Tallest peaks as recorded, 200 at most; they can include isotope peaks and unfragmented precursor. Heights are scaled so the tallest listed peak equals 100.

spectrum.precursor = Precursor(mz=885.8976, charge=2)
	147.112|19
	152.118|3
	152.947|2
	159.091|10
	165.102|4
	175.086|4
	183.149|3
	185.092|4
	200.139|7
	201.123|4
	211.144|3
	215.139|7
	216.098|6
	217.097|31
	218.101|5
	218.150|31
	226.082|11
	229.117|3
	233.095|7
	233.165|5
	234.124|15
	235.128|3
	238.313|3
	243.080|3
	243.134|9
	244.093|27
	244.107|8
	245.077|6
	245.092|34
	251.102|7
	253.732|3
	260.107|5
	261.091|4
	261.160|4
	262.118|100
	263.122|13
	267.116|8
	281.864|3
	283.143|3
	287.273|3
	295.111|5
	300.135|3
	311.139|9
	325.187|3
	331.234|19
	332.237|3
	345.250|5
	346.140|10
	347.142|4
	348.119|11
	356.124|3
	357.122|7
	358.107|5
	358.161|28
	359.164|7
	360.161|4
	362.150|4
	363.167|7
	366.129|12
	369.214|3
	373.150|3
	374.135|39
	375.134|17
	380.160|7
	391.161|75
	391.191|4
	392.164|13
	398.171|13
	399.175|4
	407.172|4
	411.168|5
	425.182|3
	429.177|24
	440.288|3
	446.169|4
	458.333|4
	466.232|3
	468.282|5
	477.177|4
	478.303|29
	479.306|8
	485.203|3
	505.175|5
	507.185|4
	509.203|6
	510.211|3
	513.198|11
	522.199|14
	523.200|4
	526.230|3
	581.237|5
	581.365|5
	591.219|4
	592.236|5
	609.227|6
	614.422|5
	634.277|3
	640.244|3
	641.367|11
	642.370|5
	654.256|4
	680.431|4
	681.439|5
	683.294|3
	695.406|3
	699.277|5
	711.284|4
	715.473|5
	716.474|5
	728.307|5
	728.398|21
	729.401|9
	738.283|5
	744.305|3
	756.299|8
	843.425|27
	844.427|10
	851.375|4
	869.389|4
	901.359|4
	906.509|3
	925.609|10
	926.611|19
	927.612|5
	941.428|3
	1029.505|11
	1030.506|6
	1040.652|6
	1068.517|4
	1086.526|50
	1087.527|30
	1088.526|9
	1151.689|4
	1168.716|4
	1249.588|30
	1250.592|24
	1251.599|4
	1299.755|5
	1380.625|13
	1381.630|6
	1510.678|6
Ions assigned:
147.112: y1
218.150: y2
331.234: y3
478.303: y4
641.367: y5
728.398: y6
843.425: y7
1029.505: y8
1086.526: y9
1249.588: y10
1380.625: y11
262.118: b2
391.161: b3
522.199: b4
200.139: y2-H2O
201.123: y2-NH3
1068.517: y9-H2O
244.107: b2-H2O
245.092: b2-NH3
373.150: b3-H2O
374.135: b3-NH3
505.175: b4-NH3
234.124: a2
363.167: a3
216.098: int. NE-CO
226.082: int. NE-H2O
233.095: int. EM-CO
233.165: int. FI-CO
243.080: int. EM-H2O
244.093: int. NE
251.102: int. SY
261.091: int. EM
261.160: int. FI
267.116: int. MY-CO
283.143: int. YF-CO
295.111: int. MY
311.139: int. YF
348.119: int. DSY-H2O
357.122: int. NEM-H2O
366.129: int. DSY
375.134: int. NEM
380.160: int. SYF-H2O
398.171: int. SYF
407.172: int. YGW
446.169: int. GWDS
513.198: int. DSYF
159.091: W immonium
235.128: a2 13C
263.122: b2 13C
332.237: y3 13C
392.164: b3 13C
399.175: int. SYF 13C
479.306: y4 13C
523.200: b4 13C
642.370: y5 13C
729.401: y6 13C
844.427: y7 13C
1030.506: y8 13C
1087.527: y9 13C
1088.526: y9 13C2
1250.592: y10 13C
1251.599: y10 13C2
1381.630: y11 13C
Best hit: FNEMYGWDSYFIAK
Match confidence: 0.99
Molecular formula: C85H111N17O23S
Calculated monoisotopic mass: 1769.7759 Da
Error: +2.7 ppm
Backbone bonds with an ion: 12 of 13
Source protein: Candidate alpha,alpha-trehalase Glycoside hydrolase family 37 (Fjoh_1262, A5FKH1)

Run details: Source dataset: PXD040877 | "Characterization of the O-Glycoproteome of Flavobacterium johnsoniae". In terms of species, the sample is from Flavobacterium johnsoniae UW101. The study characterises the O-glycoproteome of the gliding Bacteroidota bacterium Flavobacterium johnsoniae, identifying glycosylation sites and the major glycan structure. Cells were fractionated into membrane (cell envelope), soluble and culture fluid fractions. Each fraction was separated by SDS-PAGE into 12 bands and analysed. Experimental condition: strain: UW101; extract: SDS-PAGE gel bands, trypsin digest. Peptides were produced with trypsin as the protease. The instrument used was Orbitrap Fusion Lumos.